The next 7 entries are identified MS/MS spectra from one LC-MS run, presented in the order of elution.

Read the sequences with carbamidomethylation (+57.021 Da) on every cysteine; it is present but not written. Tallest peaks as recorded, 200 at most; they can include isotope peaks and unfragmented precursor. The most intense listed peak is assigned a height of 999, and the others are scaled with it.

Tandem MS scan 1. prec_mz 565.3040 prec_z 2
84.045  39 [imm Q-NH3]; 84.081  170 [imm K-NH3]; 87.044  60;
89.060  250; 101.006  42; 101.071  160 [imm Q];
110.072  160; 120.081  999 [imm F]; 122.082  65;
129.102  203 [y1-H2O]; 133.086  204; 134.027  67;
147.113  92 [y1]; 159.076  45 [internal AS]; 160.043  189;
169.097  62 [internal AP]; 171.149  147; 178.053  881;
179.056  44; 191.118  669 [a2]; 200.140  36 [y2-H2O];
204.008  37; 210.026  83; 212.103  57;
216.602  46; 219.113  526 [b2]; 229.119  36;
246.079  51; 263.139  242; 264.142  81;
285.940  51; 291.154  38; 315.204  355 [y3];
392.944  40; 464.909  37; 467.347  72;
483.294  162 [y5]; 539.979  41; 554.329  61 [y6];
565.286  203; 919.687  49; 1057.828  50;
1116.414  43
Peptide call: FAASAQAPAPAK
How sure: fairly high
Other possibilities: none in contention

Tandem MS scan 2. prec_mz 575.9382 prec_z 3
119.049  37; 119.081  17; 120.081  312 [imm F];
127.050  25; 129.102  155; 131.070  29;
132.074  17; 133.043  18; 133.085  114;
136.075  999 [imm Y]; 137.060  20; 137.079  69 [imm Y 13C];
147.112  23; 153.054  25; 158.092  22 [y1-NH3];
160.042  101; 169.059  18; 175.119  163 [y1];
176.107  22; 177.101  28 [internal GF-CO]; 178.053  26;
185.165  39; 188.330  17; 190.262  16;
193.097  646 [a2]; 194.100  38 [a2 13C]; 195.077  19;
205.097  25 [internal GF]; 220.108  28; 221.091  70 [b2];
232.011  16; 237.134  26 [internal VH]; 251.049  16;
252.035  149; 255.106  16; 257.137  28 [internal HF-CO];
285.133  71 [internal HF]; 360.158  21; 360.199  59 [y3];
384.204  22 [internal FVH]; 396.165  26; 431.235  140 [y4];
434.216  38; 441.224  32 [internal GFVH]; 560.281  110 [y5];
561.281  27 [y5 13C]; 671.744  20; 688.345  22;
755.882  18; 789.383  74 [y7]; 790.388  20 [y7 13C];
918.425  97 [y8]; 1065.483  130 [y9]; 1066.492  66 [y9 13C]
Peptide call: GYGFVHFETQEAANR
How sure: high
Other possibilities: none in contention

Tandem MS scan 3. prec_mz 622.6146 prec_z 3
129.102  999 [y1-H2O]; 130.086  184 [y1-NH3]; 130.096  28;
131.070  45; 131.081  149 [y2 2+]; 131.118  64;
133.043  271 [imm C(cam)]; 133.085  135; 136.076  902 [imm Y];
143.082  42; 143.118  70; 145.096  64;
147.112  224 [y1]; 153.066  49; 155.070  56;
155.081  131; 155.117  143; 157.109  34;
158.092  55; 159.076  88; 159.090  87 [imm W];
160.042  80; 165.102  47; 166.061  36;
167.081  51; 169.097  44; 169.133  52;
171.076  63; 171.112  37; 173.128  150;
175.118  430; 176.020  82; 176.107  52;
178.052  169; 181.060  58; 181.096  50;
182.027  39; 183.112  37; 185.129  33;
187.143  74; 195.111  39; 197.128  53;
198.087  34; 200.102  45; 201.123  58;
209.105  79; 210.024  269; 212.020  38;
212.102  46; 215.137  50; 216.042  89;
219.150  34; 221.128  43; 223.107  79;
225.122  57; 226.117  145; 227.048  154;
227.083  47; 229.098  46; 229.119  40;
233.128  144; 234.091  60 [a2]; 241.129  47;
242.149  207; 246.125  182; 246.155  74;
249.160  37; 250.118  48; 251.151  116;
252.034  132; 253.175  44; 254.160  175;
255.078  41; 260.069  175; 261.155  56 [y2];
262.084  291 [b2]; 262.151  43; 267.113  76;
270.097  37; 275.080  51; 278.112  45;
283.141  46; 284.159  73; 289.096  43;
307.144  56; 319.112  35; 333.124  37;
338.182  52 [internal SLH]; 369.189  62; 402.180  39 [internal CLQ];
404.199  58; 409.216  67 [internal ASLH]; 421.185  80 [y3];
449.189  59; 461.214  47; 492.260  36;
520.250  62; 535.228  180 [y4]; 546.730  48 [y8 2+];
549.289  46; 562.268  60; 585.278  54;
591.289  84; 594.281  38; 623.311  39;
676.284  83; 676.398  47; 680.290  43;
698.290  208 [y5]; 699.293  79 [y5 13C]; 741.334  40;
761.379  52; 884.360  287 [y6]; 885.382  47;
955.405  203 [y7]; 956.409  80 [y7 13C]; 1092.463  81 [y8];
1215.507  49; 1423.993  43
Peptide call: TCLQASLHAWYNCNK
How sure: high
Other possibilities: none in contention

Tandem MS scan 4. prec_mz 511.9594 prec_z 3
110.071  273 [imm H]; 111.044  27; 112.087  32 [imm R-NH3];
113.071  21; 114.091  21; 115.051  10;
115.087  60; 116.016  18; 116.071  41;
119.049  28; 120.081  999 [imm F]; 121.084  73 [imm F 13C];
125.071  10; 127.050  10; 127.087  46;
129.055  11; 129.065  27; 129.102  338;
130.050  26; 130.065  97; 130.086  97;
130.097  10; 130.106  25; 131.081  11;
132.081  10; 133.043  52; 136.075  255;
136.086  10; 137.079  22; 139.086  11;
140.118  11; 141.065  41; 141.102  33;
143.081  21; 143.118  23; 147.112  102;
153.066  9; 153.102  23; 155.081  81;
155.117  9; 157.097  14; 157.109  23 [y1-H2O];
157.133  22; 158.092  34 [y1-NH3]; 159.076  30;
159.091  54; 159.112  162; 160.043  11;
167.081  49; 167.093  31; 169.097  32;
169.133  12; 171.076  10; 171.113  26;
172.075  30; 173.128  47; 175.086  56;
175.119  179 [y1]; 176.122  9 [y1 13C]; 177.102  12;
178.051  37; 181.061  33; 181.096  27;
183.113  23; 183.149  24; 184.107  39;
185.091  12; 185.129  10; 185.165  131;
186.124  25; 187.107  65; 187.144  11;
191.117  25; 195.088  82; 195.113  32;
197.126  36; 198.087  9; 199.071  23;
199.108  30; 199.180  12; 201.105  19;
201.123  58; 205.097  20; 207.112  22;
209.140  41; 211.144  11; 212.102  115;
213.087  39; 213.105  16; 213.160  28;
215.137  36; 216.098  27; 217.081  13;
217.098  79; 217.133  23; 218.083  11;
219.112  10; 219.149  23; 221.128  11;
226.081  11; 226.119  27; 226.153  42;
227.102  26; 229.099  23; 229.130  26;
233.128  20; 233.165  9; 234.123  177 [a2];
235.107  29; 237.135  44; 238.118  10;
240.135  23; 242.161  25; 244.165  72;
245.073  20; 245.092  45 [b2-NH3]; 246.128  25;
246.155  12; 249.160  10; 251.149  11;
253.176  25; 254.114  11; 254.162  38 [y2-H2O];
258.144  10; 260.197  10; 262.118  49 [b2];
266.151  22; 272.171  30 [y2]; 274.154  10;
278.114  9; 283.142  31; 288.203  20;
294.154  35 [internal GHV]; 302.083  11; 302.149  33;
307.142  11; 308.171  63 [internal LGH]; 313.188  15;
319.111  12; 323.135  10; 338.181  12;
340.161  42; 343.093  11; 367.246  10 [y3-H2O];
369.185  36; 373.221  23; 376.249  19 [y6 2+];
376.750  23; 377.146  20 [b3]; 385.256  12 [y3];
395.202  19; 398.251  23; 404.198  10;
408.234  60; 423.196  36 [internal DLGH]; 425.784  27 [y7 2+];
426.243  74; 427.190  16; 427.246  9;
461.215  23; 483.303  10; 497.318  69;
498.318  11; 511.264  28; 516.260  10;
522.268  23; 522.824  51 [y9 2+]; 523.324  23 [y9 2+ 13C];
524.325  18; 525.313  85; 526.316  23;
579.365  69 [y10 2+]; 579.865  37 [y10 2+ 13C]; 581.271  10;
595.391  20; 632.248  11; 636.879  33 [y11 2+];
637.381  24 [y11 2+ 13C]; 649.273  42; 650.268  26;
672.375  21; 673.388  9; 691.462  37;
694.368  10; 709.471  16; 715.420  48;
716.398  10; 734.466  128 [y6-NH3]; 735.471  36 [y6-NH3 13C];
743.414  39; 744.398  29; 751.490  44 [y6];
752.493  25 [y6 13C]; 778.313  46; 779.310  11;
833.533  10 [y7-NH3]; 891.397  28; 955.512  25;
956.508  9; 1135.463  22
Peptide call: NFDLGHVPIRLPR
How sure: high
Other possibilities: none in contention

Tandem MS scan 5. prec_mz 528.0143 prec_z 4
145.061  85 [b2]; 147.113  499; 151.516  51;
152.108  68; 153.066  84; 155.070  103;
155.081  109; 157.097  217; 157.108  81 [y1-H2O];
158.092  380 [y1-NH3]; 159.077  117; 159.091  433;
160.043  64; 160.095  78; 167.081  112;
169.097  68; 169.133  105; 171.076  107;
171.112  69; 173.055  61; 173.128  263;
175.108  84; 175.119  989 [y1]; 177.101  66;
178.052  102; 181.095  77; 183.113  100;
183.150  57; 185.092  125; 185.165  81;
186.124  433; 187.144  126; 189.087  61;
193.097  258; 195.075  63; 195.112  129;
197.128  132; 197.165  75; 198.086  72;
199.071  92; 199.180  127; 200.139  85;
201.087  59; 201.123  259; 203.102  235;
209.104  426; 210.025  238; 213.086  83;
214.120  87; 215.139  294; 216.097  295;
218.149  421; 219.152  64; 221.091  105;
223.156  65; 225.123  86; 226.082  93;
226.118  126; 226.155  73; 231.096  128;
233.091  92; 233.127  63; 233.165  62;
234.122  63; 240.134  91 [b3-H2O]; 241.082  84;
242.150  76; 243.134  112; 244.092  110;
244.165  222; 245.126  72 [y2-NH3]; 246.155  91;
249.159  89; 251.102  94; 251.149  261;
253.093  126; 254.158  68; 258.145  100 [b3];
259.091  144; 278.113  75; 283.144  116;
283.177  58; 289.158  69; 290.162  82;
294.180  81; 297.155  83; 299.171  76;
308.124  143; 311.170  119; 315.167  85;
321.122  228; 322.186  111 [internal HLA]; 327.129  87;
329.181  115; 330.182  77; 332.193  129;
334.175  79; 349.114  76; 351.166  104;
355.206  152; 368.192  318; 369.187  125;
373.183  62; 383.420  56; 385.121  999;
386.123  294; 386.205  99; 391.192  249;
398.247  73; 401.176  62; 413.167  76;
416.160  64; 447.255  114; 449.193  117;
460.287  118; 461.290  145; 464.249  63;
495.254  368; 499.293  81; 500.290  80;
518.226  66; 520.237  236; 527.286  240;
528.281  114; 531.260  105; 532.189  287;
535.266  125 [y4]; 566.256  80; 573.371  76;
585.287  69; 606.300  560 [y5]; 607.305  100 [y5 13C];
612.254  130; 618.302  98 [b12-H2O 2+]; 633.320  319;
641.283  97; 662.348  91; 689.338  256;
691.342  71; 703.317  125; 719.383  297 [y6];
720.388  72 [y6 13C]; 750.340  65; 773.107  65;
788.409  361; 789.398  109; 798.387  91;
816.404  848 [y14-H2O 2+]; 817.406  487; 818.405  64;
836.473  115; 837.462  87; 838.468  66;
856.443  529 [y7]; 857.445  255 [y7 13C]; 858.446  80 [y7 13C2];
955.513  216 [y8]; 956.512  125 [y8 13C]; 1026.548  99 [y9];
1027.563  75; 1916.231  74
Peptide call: SGITTEEIDHAVHLACISR
How sure: high
Other possibilities: none in contention

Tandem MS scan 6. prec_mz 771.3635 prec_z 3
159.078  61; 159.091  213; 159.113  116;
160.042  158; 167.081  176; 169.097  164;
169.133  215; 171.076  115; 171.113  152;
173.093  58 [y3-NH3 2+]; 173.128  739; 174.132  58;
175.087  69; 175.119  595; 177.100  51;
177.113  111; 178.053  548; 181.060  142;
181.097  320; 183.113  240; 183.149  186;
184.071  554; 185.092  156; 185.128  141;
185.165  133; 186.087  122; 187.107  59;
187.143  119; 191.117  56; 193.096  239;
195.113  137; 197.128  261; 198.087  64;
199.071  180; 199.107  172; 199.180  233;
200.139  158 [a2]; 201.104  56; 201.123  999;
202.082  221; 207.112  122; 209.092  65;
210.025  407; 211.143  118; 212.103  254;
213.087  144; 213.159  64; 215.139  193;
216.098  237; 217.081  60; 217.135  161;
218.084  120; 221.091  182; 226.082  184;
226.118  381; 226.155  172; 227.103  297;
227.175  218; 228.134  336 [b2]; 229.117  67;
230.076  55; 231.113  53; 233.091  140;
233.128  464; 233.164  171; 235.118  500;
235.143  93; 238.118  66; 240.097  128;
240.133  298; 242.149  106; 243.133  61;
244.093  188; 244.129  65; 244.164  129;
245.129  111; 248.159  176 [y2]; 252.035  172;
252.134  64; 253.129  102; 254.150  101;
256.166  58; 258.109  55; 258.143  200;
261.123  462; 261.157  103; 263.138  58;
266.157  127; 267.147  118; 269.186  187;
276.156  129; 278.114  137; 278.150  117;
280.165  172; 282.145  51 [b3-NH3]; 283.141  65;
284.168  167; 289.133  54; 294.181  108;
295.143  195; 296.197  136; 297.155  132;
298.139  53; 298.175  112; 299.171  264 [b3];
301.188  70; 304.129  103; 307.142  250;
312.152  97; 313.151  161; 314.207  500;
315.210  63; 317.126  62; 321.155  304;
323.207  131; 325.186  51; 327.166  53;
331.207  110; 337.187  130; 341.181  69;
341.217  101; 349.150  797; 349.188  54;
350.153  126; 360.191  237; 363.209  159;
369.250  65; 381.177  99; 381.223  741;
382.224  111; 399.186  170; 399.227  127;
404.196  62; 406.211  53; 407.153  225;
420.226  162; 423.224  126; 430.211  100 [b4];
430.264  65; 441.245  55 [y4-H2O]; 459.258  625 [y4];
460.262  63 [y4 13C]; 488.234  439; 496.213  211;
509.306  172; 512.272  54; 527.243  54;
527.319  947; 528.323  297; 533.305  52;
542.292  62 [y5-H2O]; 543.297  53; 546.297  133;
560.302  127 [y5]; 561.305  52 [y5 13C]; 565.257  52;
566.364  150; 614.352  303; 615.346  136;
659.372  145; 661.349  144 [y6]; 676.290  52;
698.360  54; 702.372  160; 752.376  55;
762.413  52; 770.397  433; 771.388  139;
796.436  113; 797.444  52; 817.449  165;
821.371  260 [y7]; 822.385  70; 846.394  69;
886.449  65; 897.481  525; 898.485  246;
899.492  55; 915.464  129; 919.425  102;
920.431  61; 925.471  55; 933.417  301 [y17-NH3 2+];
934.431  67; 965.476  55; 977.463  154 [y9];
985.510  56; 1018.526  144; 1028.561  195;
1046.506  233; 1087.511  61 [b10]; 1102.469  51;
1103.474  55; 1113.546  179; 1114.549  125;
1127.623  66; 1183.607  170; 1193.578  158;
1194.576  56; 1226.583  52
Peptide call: INAMLDNSLDFTGVCTTPNTK
How sure: fairly high
Other possibilities: none in contention

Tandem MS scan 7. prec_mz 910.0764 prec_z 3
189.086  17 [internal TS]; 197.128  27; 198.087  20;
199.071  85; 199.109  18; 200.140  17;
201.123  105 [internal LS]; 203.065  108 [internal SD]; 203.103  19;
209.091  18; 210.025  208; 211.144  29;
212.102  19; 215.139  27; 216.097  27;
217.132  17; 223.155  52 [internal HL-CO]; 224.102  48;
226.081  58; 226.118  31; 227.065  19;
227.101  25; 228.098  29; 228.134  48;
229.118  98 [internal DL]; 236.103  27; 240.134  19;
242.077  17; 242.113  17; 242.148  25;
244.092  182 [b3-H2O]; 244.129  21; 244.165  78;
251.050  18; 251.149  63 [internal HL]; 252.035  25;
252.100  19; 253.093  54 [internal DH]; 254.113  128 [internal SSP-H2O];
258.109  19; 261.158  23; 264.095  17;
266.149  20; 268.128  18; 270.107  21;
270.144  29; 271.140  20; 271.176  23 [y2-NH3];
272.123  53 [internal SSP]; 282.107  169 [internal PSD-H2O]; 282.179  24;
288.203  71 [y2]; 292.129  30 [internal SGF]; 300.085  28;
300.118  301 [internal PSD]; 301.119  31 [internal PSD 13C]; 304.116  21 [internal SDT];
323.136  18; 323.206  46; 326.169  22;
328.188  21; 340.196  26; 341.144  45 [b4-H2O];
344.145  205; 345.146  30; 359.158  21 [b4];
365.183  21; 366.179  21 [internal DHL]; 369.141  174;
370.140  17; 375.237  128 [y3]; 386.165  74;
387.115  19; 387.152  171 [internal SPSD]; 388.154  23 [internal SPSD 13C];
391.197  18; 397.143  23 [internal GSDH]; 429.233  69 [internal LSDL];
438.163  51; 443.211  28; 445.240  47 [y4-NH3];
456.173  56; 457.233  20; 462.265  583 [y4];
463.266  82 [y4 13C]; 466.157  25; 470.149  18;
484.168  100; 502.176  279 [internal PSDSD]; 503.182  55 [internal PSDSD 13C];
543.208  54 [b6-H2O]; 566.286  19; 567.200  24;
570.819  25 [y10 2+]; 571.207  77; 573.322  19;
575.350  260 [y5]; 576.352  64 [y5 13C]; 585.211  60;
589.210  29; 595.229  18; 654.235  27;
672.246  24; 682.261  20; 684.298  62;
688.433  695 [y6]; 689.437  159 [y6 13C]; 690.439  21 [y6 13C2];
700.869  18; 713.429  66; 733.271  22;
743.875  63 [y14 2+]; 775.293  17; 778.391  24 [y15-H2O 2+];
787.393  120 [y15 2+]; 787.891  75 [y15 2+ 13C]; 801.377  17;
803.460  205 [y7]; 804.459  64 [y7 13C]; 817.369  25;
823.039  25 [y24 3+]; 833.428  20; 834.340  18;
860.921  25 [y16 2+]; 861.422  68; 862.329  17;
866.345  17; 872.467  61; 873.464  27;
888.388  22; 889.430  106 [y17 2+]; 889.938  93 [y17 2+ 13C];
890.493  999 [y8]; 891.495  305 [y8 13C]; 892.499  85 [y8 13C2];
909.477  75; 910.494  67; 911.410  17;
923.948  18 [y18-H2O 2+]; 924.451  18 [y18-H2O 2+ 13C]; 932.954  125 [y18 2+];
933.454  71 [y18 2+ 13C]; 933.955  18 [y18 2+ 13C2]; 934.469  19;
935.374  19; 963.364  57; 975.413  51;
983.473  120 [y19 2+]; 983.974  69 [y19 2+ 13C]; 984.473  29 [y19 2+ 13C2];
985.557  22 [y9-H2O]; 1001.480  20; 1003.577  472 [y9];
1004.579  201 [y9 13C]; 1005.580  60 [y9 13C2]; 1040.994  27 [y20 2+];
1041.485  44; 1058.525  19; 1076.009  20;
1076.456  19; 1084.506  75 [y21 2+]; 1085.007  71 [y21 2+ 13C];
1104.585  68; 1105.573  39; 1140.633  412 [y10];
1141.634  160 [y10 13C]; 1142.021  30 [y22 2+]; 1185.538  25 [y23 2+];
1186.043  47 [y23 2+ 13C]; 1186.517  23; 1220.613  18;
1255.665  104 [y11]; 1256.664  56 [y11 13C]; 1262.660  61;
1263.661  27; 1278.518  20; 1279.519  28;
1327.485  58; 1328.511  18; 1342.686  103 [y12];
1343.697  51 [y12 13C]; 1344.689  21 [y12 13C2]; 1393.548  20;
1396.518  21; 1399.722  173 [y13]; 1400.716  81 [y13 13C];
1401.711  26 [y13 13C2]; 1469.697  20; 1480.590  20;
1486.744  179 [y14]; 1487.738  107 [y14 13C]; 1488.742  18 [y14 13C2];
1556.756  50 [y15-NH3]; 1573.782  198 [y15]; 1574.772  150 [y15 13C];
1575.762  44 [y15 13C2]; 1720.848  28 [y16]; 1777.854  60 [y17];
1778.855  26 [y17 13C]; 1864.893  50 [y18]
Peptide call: SSSPSDSDTSGFSSGSDHLSDLISSLR
How sure: high
Other possibilities: none in contention

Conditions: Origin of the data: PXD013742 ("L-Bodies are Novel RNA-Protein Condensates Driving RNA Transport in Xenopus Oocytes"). Taxon: Xenopus laevis. Enzymatic digestion was performed using trypsin. MS instrument: Q Exactive.